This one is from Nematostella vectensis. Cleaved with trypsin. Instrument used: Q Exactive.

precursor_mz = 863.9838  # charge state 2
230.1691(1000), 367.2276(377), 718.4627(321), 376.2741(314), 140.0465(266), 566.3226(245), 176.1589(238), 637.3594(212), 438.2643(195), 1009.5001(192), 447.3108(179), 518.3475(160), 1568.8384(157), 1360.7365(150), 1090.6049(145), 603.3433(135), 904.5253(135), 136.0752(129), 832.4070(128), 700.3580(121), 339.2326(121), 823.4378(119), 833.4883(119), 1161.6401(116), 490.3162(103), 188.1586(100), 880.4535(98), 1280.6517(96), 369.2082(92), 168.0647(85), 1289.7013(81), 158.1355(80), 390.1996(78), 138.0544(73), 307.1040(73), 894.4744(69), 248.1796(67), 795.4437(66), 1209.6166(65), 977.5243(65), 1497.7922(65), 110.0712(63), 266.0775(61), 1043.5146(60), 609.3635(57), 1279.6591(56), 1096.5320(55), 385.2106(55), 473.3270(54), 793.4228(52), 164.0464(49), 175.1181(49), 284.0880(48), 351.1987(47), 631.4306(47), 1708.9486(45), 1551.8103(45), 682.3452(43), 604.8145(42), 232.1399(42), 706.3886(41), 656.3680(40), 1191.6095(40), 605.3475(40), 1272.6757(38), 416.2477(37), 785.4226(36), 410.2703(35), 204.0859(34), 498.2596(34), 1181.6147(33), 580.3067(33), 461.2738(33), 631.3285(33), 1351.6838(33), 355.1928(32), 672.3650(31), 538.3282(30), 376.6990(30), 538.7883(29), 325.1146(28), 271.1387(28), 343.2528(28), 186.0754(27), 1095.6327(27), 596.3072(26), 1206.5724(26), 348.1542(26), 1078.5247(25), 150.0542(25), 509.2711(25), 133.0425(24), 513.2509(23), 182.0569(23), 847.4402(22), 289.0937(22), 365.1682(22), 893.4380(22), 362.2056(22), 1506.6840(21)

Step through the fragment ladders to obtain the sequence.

The precursor is at m/z 863.9838, its charge is 2+, and its neutral mass is 1725.953 Da.

The y ladder begins at 19.018 (water plus a proton) and is read from the C-terminus:
y1 376.2741: +357.2563 = K(+229.16)
y2 447.3108: +71.0367 = A
y3 518.3475: +71.0367 = A
y4 631.4306: +113.0831 = L/I
y5 718.4627: +87.0321 = S
y6 833.4883: +115.0256 = D
y7 904.5253: +71.0370 = A
y8 1090.6049: +186.0796 = W
y9 1161.6401: +71.0352 = A
y10 1289.7013: +128.0612 = Q
y11 1360.7365: +71.0352 = A
Gap from the last y ion to MH+: 366.22 = H with the terminal +229.16

b ladder as read from the N-terminus, with a proton (1.007) as the base:
b1 367.2276: +366.2203 = H with the terminal +229.16
b2 438.2643: +71.0367 = A
b3 566.3226: +128.0583 = Q
b4 637.3594: +71.0368 = A
b5 823.4378: +186.0784 = W
b6 894.4744: +71.0366 = A
b7 1009.5001: +115.0257 = D
b8 1096.5320: +87.0319 = S
b9 1209.6166: +113.0846 = L/I
b10 1280.6517: +71.0351 = A
b11 1351.6838: +71.0321 = A
The last b ion falls 357.27 short of MH+ minus water, which corresponds to K(+229.16)

Match = (+229.16)-HAQAWADSLAAK(+229.16), mass (calc.) = 1725.957 Da. Caveat: nothing in these steps tells L from I.

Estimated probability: 99%
What each peak is: 376.2741 -> y(1); 447.3108 -> y(2); 518.3475 -> y(3); 631.4306 -> y(4); 718.4627 -> y(5); 833.4883 -> y(6); 904.5253 -> y(7); 1090.6049 -> y(8); 1161.6401 -> y(9); 1289.7013 -> y(10); 1360.7365 -> y(11); 367.2276 -> b(1); 438.2643 -> b(2); 566.3226 -> b(3); 637.3594 -> b(4); 823.4378 -> b(5); 894.4744 -> b(6); 1009.5001 -> b(7); 1096.5320 -> b(8); 1209.6166 -> b(9); 1280.6517 -> b(10); 1351.6838 -> b(11); 1272.6757 -> y(10)-NH3; 672.3650 -> y(11)-NH3^2; 1078.5247 -> b(8)-H2O; 1191.6095 -> b(9)-H2O; 596.3072 -> b(9)-H2O^2; 339.2326 -> a(1); 410.2703 -> a(2); 538.3282 -> a(3); 609.3635 -> a(4); 795.4437 -> a(5); 1181.6147 -> a(9); 271.1387 -> internal AQA; 110.0712 -> immonium H; 230.1691 -> whole tag